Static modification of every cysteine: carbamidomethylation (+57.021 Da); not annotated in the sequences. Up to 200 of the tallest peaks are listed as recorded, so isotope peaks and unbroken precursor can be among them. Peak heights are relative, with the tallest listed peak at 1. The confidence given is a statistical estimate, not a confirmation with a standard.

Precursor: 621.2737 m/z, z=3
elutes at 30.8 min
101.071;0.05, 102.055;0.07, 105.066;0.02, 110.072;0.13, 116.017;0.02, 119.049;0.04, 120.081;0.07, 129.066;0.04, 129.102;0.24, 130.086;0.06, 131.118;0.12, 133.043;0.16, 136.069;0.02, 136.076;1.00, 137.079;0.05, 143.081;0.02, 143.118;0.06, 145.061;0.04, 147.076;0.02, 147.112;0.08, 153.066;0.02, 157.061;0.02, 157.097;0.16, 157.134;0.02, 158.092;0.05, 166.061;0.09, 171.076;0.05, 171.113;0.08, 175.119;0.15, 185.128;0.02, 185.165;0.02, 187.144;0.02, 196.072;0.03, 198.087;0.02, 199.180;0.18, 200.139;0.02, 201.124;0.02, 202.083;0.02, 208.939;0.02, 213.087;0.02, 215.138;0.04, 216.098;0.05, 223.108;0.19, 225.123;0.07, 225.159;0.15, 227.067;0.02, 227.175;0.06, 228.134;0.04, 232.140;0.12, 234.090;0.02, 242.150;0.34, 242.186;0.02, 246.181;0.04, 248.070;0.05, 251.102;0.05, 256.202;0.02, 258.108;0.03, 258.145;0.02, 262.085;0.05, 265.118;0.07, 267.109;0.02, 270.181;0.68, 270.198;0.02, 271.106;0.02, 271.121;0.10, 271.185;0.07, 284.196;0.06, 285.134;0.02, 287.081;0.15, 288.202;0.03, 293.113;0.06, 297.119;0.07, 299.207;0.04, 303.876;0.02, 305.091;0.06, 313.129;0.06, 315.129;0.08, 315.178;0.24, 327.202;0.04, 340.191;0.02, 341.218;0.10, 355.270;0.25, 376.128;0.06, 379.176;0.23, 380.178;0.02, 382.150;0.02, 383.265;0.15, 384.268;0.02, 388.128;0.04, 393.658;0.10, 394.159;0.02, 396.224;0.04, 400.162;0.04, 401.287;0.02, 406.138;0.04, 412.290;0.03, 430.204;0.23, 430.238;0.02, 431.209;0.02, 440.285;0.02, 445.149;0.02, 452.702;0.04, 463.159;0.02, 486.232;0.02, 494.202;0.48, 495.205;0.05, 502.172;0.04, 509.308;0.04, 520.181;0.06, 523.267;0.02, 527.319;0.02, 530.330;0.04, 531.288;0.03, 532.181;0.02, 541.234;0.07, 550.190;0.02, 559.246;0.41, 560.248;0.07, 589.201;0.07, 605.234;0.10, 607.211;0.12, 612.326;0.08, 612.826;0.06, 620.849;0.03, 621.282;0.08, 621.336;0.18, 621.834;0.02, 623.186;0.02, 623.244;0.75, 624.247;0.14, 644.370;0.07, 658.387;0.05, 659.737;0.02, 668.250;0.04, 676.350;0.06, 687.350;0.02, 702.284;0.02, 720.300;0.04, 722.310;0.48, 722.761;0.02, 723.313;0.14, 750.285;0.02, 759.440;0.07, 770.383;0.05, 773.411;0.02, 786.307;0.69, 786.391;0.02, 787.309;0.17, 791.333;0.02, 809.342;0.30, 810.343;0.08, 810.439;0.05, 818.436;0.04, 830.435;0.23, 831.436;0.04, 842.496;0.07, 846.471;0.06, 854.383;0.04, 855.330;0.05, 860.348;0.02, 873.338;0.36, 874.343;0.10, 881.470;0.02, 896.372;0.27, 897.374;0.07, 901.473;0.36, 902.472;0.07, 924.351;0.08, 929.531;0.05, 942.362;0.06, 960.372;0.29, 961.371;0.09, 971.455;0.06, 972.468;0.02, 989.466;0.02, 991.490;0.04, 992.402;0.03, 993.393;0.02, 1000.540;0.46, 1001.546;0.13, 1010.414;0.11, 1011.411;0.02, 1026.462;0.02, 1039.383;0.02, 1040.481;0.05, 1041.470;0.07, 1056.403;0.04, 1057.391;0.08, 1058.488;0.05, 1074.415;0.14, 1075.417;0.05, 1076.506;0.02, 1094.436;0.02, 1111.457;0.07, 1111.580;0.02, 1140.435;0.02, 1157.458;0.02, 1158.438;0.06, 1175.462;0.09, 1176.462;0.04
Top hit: VGLIGSCTNSSYEDM[+15.9949]GR
Estimated probability: 99%
Modifications: oxidation on M15; Elemental formula: C74H120N22O30S2; Calculated monoisotopic mass: 1860.7982 Da; Precursor mass error: +0.6 ppm; Bond coverage: 15 of 16; Source protein: Aconitate hydratase, mitochondrial (ACO2, Q99798); Taxon: Homo sapiens; Residues the ladder does not order: V1-G2
Fragment matches:
136.076 Imm-Y
623.244 y5
786.307 y6
270.181 b3
494.202 y4
722.310 y6-CH4SO
559.246 y5-CH4SO
873.338 y7
809.342 y7-CH4SO
960.372 y8
896.372 y8-CH4SO
355.270 a4
129.102 a2
315.178 y3-CH4SO
430.204 y4-CH4SO
379.176 y3
223.108 internal SY-CO
199.180 internal LI-CO
787.309 y6 isotope
133.043 Imm-C(cam)
157.097 b2
287.081 internal GSC-H2O
175.119 y1
383.265 b4
624.247 y5 isotope
723.313 y6-CH4SO isotope
1074.415 y9
232.140 y2
1010.414 y9-CH4SO
605.234 y5-H2O
393.658 y6^2
874.343 y7 isotope
1175.462 y10
961.371 y8 isotope
171.113 internal GL
1057.391 y9-NH3
810.343 y7-CH4SO isotope
265.118 internal YE-CO
102.055 Imm-E
1111.457 y10-CH4SO
560.248 y5-CH4SO isotope
897.374 y8-CH4SO isotope
305.091 internal GSC
284.196 internal GLI
227.175 internal LI
293.113 internal YE
1158.438 y10-NH3
942.362 y8-H2O
376.128 internal CTN
143.118 internal GL-CO
971.455 b10-H2O
216.098 internal TN
137.079 Imm-Y isotope
248.070 internal SC
1058.488 b11-H2O
1075.417 y9 isotope
495.205 y4 isotope
251.102 internal SY
158.092 y1-NH3
262.085 internal CT
770.383 b8-H2O
855.330 y7-H2O
509.308 b6-H2O
668.250 y11^2
1056.403 y9-H2O
406.138 internal GSCT
1176.462 y10 isotope
145.061 internal GS
412.290 a5
380.178 y3 isotope
1011.411 y9-CH4SO isotope
234.090 internal CT-CO
431.209 y4-CH4SO isotope
258.145 internal IGS
440.285 b5
242.186 a3
394.159 y6^2 isotope
463.159 internal SCTN
687.350 b7
659.737 y11-NH3^2
198.087 internal TN-H2O
1157.458 y10-H2O
1076.506 b11
527.319 b6
989.466 b10
384.268 b4 isotope
202.083 internal NS
Likely co-fragmented peptide: LQVAGEITTGPR [z=2] - b2 242.150, b3 341.218, y4 430.238, y5 531.288, y6 644.370, y7 773.411, y8 830.435, y9 901.473, y10 1000.540

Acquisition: Sample: Homo sapiens. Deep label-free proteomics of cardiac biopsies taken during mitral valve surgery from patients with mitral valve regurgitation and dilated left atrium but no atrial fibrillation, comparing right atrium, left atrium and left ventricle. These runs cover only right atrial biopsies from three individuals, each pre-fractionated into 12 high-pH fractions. The sample: material: right atrium biopsy; clinical group: mitral valve regurgitation; fraction: 10. Proteins were cut into peptides with trypsin. Instrument: Q Exactive, HCD.